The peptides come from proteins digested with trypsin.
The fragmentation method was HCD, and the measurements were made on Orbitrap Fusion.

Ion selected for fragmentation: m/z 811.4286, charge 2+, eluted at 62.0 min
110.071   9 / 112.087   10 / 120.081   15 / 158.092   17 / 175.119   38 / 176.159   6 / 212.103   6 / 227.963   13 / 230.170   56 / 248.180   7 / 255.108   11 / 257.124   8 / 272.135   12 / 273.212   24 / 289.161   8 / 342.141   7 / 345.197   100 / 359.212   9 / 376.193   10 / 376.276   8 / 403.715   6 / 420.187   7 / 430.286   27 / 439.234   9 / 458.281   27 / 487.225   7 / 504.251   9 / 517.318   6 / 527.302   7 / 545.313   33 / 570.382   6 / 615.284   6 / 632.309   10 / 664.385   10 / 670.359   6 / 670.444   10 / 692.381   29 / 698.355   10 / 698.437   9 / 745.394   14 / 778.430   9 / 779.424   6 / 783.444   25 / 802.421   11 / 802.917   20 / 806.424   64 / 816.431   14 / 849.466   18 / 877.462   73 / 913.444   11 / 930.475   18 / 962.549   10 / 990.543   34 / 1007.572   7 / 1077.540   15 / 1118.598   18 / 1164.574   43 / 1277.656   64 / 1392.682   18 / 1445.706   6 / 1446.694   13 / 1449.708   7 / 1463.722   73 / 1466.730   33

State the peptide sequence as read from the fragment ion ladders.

The precursor ion (m/z 811.4286, charge 2+) has a neutral mass of 1620.843 Da.

Reading from the C-terminal end, the y series starts at water plus a proton (19.018):
y1 175.119: +156.101 = R
y2 289.161: +114.042 = N
y3 376.193: +87.032 = S
y4 504.251: +128.058 = Q
y5 632.309: +128.058 = Q
y6 745.394: +113.085 = L/I
y7 816.431: +71.037 = A
y8 930.475: +114.044 = N
y9 1077.540: +147.065 = F
y10 1164.574: +87.034 = S
y11 1277.656: +113.082 = L/I
What remains between the final y ion and the whole peptide (MH+)? 344.19 = D with the terminal +229.16

In the b series, reading runs from the N-terminus and begins at a proton (1.007):
b1 345.197: +344.190 = D with the terminal +229.16
b2 458.281: +113.084 = L/I
b3 545.313: +87.032 = S
b4 692.381: +147.068 = F
b5 806.424: +114.043 = N
b6 877.462: +71.038 = A
b7 990.543: +113.081 = L/I
b8 1118.598: +128.055 = Q

Calculated mass 1620.842 Da; matched peptide (tmt)-DLSFNALQQSNR. The mass differences alone cannot distinguish L from I.

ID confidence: 99%
Labelled peaks: 112.087 = Imm-R-NH3, 120.081 = Imm-F, 158.092 = y1-NH3, 175.119 = y1, 230.170 = whole tag, 257.124 = QQ internal, 272.135 = y2-NH3, 289.161 = y2, 345.197 = b1, 376.193 = y3, 420.187 = SFNA internal, 430.286 = a2, 458.281 = b2, 487.225 = y4-NH3, 504.251 = y4, 517.318 = a3, 527.302 = b3-H2O, 545.313 = b3, 615.284 = y5-NH3, 632.309 = y5, 664.385 = a4, 692.381 = b4, 745.394 = y6, 778.430 = a5, 802.421 = precursor-H2O²⁺, 802.917 = precursor-NH3²⁺, 806.424 = b5, 816.431 = y7, 849.466 = a6, 877.462 = b6, 913.444 = y8-NH3, 930.475 = y8, 962.549 = a7, 990.543 = b7, 1077.540 = y9, 1118.598 = b8, 1164.574 = y10, 1277.656 = y11